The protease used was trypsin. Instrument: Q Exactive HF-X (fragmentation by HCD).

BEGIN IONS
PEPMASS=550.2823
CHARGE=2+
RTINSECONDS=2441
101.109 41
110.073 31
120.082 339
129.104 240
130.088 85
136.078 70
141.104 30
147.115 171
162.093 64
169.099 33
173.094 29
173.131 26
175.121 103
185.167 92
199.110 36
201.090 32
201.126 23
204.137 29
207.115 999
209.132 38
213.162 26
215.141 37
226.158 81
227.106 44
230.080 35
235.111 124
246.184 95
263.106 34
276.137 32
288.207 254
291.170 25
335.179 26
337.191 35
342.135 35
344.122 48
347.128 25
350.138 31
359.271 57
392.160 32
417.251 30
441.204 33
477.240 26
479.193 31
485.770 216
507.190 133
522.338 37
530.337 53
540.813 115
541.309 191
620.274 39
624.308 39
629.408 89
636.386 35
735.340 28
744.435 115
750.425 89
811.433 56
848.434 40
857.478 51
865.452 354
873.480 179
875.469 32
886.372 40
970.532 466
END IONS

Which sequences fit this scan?
SFDNNYIVK (prob. 0.99)

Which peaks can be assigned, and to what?
147.115 [y(1)], 246.184 [y(2)], 359.271 [y(3)], 522.338 [y(4)], 750.425 [y(6)], 865.452 [y(7)], 235.111 [b(2)], 350.138 [b(3)], 129.104 [y(1)-18], 130.088 [y(1)-17], 207.115 [a(2)], 185.167 [IV-28 internal], 213.162 [IV internal], 230.080 [DN internal], 263.106 [FD internal], 344.122 [DNN internal], 392.160 [NNY internal], 507.190 [DNNY internal], 101.109 [imm(K)], 120.082 [imm(F)], 136.078 [imm(Y)]
Probably mixed in: KPEDVLEIR, 2+, precursor 549.82. Ions: 175.121 [y(1)], 226.158 [b(2)], 288.207 [y(2)], 417.251 [y(3)], 530.337 [y(4)], 629.408 [y(5)], 744.435 [y(6)], 811.433 [b(7)], 873.480 [y(7)], 970.532 [y(8)]